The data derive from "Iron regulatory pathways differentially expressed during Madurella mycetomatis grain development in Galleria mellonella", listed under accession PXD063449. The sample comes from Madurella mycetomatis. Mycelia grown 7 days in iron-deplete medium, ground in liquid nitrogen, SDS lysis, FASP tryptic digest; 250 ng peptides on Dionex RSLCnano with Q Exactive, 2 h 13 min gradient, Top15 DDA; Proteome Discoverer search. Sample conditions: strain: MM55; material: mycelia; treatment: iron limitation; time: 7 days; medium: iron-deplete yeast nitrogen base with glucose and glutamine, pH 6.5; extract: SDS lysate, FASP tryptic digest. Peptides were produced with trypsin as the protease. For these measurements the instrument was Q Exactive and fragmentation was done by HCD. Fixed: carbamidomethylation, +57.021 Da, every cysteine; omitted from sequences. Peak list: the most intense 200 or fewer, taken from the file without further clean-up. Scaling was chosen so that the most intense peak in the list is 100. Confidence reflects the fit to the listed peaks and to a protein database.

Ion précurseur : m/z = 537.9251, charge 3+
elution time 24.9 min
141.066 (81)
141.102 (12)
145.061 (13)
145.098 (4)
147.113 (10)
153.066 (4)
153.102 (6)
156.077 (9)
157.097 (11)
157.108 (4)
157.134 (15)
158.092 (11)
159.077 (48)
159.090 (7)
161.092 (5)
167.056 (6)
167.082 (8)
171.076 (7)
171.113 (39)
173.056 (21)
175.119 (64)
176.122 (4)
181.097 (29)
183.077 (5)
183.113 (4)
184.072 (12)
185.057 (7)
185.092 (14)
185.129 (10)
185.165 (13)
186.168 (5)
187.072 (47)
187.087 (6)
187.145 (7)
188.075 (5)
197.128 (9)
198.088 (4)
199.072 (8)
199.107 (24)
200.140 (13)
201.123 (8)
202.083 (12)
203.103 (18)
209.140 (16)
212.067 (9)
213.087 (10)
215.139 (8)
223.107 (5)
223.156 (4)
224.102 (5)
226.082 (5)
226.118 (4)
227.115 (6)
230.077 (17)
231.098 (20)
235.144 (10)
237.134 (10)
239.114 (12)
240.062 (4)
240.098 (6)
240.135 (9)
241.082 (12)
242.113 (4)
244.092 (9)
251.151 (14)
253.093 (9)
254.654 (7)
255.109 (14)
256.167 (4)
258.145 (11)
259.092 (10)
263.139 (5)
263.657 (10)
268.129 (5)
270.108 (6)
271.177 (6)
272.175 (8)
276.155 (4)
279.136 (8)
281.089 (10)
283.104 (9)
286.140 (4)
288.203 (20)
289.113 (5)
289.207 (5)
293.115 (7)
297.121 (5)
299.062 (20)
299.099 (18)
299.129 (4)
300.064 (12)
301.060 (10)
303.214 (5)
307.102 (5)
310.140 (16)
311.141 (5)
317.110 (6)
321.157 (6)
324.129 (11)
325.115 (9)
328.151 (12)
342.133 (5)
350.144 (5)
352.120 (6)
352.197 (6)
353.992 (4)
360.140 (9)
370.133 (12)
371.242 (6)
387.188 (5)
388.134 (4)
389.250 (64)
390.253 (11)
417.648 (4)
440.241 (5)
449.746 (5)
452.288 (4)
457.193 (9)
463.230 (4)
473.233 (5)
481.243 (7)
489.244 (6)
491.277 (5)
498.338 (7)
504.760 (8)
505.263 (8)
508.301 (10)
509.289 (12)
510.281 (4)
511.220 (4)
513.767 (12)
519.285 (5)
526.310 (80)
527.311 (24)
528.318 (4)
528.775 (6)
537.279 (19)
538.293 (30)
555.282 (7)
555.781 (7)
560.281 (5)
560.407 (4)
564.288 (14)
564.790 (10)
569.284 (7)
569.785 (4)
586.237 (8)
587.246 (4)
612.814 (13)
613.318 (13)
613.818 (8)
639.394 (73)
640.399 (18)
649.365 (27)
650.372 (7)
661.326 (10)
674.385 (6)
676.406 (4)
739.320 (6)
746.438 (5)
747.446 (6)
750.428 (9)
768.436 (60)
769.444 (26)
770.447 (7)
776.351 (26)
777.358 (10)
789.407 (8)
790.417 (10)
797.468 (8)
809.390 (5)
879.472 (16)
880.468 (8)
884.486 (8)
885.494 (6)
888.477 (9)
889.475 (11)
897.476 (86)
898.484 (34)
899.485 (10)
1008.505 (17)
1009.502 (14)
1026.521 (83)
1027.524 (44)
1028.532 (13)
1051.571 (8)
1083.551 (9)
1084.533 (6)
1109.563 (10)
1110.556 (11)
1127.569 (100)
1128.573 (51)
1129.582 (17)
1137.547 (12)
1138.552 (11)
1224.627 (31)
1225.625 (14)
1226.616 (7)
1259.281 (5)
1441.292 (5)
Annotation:
| m/z | ion |
|---|---|
| 145.061 | internal GS |
| 157.097 | internal SP-CO |
| 157.108 | y1-H2O |
| 158.092 | y1-NH3 |
| 159.077 | a2 |
| 167.082 | internal SP-H2O |
| 171.113 | internal PT-CO |
| 173.056 | internal DG |
| 175.119 | y1 |
| 176.122 | y1 iso1 |
| 181.097 | internal PT-H2O |
| 184.072 | internal GGS-H2O |
| 185.092 | internal SP |
| 187.072 | b2 |
| 187.145 | internal TL-CO |
| 188.075 | b2 iso1 |
| 197.128 | internal TL-H2O |
| 199.107 | internal PT |
| 202.083 | internal GGS |
| 203.103 | internal TE-CO |
| 213.087 | internal TE-H2O |
| 215.139 | internal TL |
| 223.156 | internal LH-CO |
| 224.102 | internal GSP-H2O |
| 226.082 | b3-H2O |
| 230.077 | internal DGG |
| 231.098 | internal TE |
| 239.114 | internal HT |
| 241.082 | internal EE-H2O |
| 242.113 | internal GSP |
| 244.092 | b3 |
| 251.151 | internal LH |
| 254.654 | y4-H2O++ |
| 259.092 | internal EE |
| 263.657 | y4++ |
| 268.129 | internal SPT-H2O |
| 271.177 | y2-NH3 |
| 283.104 | b4-H2O |
| 286.140 | internal SPT |
| 288.203 | y2 |
| 289.207 | y2 iso1 |
| 310.140 | internal PTE-H2O |
| 311.141 | internal PTE-H2O iso1 |
| 317.110 | internal DGGS |
| 328.151 | internal PTE |
| 352.197 | internal LHT |
| 360.140 | internal TEE |
| 370.133 | b5-H2O |
| 371.242 | y3-H2O |
| 388.134 | internal EEE |
| 389.250 | y3 |
| 390.253 | y3 iso1 |
| 440.241 | y7-H2O++ |
| 457.193 | internal PTEE |
| 481.243 | internal ELHT |
| 504.760 | y8-H2O++ |
| 505.263 | y8-H2O++ iso1 |
| 508.301 | y4-H2O |
| 513.767 | y8++ |
| 526.310 | y4 |
| 527.311 | y4 iso1 |
| 528.318 | y4 iso2 |
| 555.282 | y9-H2O++ |
| 555.781 | y9-H2O++ iso1 |
| 564.288 | y9++ |
| 564.790 | y9++ iso1 |
| 586.237 | internal PTEEE |
| 587.246 | internal PTEEE iso1 |
| 612.814 | y10++ |
| 613.318 | y10++ iso1 |
| 613.818 | y10++ iso2 |
| 639.394 | y5 |
| 640.399 | y5 iso1 |
| 750.428 | y6-H2O |
| 768.436 | y6 |
| 769.444 | y6 iso1 |
| 770.447 | y6 iso2 |
| 879.472 | y7-H2O |
| 880.468 | y7-H2O iso1 |
| 897.476 | y7 |
| 898.484 | y7 iso1 |
| 899.485 | y7 iso2 |
| 1008.505 | y8-H2O |
| 1009.502 | y8-H2O iso1 |
| 1026.521 | y8 |
| 1027.524 | y8 iso1 |
| 1028.532 | y8 iso2 |
| 1109.563 | y9-H2O |
| 1127.569 | y9 |
| 1128.573 | y9 iso1 |
| 1129.582 | y9 iso2 |
| 1224.627 | y10 |
| 1225.625 | y10 iso1 |
Top candidate: ADGGSPTEEELHTLR - 0.99
Theoretical neutral mass: 1610.7536 Da | Precursor mass error: -0.1 ppm | Bond coverage: 12 of 14 | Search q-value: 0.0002 | From protein: Peptide transporter ptr2 (MMYC01_208102, A0A175VZL0) | Residues: 41-55 | Species: Madurella mycetomatis | Termini: one end was not made by the enzyme | Residues whose order the peaks leave open: A1-D2, G4-S5